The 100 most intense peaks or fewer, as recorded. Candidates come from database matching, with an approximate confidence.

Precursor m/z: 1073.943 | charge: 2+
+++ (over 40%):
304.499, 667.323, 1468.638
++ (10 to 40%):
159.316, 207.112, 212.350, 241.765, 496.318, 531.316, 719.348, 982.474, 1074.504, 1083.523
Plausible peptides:
- M[Oxidation]ADFDTYDDRAYSSFGGGR | 60%
- something unlisted | 40%
Fragment assignments: y7 = 667.323

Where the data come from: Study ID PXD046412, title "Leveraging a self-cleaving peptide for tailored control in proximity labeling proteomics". The sample derives from Homo sapiens. Conditions of this sample: material: cells; extract: streptavidin pull-down of biotinylated proteins. Protease: trypsin. The experiment used Q Exactive HF as its mass spectrometer. Fragment peaks have been charge-reduced to 1+ wherever their charge could be determined.